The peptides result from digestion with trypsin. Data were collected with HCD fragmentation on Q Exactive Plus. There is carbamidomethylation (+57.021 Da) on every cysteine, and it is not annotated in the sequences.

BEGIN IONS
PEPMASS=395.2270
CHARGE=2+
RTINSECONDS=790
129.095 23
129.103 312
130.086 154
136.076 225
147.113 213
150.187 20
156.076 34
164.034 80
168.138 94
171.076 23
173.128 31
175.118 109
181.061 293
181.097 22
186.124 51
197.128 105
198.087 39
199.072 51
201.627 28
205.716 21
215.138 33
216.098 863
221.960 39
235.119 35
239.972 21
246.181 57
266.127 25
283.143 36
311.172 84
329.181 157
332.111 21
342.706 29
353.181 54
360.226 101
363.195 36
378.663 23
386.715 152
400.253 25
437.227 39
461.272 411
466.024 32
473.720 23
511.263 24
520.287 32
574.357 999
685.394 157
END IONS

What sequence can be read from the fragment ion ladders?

A neutral mass of 788.439 Da follows from the precursor at m/z 395.2270 with charge 2+.

Beginning at water plus a proton (19.018), read the y ions from the C-terminus:
y1 147.113: +128.095 = K
y2 246.181: +99.068 = V
y3 360.226: +114.045 = N
y4 461.272: +101.046 = T
y5 574.357: +113.085 = L/I
Delta (MH+ - last y): 215.09 = possibly N + T, or Q + S

b ladder, starting at 1.007 for a proton, read from the N-terminus:
b2 216.098: +215.091 = possibly N + T, or Q + S
b3 329.181: +113.083 = L/I

From these steps alone: <215.091>LTNVK. L = Leu or Ile.

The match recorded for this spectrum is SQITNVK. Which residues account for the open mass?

SQ accounts for the 215.091 gap (calc. 215.091).
Calculated mass 788.439 Da; observed 788.439 Da.

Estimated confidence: near certain
Fragment ions: 147.113 y1 +K, 246.181 y2 +V, 360.226 y3 +N, 461.272 y4 +T, 574.357 y5 +I, 216.098 b2 +SQ, 329.181 b3 +I, 129.103 y1-18, 130.086 y1-17, 685.394 y6-17, 342.706 y6-18(2+), 198.087 b2-18, 199.072 b2-17, 311.172 b3-18, 386.715 precursor-17(2+), 197.128 internal IT-18, 215.138 internal IT